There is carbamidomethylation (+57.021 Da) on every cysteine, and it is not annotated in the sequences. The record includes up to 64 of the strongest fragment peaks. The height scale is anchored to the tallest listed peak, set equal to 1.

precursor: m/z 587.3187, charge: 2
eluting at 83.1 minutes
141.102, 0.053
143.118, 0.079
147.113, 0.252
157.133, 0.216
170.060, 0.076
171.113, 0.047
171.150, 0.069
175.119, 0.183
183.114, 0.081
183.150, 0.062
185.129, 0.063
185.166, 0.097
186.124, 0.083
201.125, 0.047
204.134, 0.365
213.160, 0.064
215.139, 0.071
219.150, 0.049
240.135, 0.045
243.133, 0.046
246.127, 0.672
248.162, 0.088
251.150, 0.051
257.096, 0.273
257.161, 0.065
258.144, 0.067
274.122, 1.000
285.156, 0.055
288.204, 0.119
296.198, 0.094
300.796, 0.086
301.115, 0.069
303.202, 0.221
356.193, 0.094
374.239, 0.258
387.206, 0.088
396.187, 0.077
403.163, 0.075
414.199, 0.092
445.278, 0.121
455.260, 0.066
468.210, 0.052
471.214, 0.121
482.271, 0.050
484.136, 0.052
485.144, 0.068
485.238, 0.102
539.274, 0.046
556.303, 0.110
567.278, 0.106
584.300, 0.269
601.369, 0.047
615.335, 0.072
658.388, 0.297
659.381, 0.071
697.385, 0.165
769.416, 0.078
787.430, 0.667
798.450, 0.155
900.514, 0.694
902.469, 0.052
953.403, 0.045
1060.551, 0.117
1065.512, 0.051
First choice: LCIEGNIAVGK (prob. 99%)
Formula: C50H88N14O16S
Matched intensity: 62%
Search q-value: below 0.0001
Measured neutral mass: 1172.623 Da
Annotation:
147.113,y1 +K
204.134,y2 +G
303.202,y3 +V
374.239,y4 +A
601.369,y6 +NI
658.388,y7 +G
787.430,y8 +E
900.514,y9 +I
1060.551,y10 +C
274.122,b2 +LC
387.206,b3 +I
186.124,y2-H2O
769.416,y8-H2O
246.127,a2
143.118,AV-CO internal
157.133,IA-CO internal
171.113,AV internal
185.129,IA internal
215.139,IE-CO internal
243.133,IE internal
285.156,GNI internal
301.115,EGN internal
356.193,GNIA internal
403.163,CIE internal
414.199,IEGN internal

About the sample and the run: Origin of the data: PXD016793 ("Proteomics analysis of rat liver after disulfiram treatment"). Sampled organism(s): Rattus norvegicus. Recorded for this sample: strain: Sprague-Dawley; material: liver; treatment: none (standard diet alone); dose: 0 mg/kg body weight; medium: standard diet; time: 12 weeks. Digestion: trypsin. Fragmentation: HCD; instrument: Q Exactive.